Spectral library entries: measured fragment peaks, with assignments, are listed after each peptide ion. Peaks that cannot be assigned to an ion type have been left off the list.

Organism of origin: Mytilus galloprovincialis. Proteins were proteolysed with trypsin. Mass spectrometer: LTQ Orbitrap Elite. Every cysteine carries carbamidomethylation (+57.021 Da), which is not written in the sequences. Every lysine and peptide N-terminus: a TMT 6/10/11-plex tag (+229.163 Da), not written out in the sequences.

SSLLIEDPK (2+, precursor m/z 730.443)
230.17 958 intact tag
289.21 53 a1
317.20 198 b1
376.24 86 a2
376.28 128 y1
404.23 243 b2
473.33 999 y2
489.32 211 a3
499.31 35 b3-18
517.32 392 b3
588.35 53 y3
602.41 56 a4
630.40 399 b4
715.49 37 a5
717.39 40 y4
743.49 128 b5
830.48 37 y5
872.53 63 b6
987.55 292 b7
Posterior probability: 0.99

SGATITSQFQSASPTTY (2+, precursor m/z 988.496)
120.08 149 imm F
182.08 90 y1
230.17 999 intact tag
283.13 178 y2
289.21 138 a1
317.20 334 b1
417.27 113 a3
481.23 87 y4
546.31 551 b4
631.39 151 a5
659.39 584 b5
760.43 411 b6
819.47 126 a7
829.46 174 b7-18
847.47 226 b7
947.53 229 a8
975.53 335 b8
1122.59 102 b9
Posterior probability: 0.99